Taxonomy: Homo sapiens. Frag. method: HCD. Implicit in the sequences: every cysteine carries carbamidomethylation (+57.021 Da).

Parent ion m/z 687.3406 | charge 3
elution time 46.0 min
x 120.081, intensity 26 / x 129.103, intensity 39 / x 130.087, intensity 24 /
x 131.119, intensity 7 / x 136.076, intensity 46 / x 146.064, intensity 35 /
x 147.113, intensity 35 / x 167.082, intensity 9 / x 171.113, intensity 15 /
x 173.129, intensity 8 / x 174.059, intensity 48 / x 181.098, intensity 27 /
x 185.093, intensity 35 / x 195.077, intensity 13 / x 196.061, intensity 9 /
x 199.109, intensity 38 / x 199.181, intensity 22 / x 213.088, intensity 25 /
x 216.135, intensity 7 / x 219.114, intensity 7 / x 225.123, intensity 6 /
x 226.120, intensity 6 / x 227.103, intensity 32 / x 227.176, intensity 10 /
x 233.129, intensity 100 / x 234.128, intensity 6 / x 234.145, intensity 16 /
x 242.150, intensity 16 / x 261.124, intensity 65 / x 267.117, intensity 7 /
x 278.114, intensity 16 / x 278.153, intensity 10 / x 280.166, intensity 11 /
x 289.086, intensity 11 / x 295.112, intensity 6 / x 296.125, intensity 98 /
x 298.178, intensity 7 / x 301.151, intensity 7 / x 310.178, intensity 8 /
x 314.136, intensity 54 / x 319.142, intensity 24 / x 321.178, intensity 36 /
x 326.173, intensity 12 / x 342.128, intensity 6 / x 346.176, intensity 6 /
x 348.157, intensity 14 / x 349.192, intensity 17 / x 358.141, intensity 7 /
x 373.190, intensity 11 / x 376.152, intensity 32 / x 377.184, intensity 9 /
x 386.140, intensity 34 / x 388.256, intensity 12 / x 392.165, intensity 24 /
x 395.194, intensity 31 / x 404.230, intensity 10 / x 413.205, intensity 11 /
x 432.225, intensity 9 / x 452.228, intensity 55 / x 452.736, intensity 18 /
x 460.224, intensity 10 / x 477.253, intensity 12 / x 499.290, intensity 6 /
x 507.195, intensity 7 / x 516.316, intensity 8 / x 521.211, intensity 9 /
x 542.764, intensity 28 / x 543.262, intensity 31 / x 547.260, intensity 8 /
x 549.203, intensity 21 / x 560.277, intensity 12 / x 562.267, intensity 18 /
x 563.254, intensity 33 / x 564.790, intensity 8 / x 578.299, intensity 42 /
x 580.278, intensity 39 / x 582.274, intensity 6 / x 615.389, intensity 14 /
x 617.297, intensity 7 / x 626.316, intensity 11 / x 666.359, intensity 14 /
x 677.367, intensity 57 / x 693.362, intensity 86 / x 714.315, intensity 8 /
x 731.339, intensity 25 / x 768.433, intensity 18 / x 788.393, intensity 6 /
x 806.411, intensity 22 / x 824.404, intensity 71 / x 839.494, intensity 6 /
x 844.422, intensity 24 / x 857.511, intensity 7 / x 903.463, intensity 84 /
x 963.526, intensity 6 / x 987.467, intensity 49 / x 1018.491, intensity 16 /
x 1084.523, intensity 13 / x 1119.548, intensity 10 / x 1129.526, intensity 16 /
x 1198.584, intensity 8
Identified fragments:
- y1, 147.113
- y2, 278.153
- y3, 349.192
- y4, 477.253
- y5, 578.299
- y6, 677.367
- y7, 806.411
- y8, 903.463
- y9, 1018.491
- y10, 1119.548
- y15++, 824.404
- b2, 213.088
- b3, 314.136
- b4, 413.205
- b5, 560.277
- b6, 617.297
- b7, 731.339
- b8, 844.422
- y1-H2O, 129.103
- y1-NH3, 130.087
- y2-NH3, 261.124
- y4-NH3, 460.224
- y7-H2O, 788.393
- y11-H2O, 1198.584
- b2-H2O, 195.077
- b3-H2O, 296.125
- b4-H2O, 395.194
- b7-NH3, 714.315
- a2, 185.093
- PT-CO internal, 171.113
- PT-H2O internal, 181.098
- PT internal, 199.109
- PE internal, 227.103
- PTV-H2O internal, 280.166
- PTV internal, 298.178
- TQA internal, 301.151
- FGN internal, 319.142
- PEV internal, 326.173
- DPE internal, 342.128
- FGNL internal, 432.225
- PEVTQA internal, 626.316
- immonium F, 120.081
Peptide: DPTVFGNLPTDPEVTQAMK, very high
Modifications: none
Calculated monoisotopic mass: 2058.9932 Da
Error: +3.3 ppm
Intensity explained: 49%
Protein: Tyrosine aminotransferase (TAT, P17735)
Position in protein: 80-98
Protein's organism: Homo sapiens
Precursor neutral mass: 2059.000 Da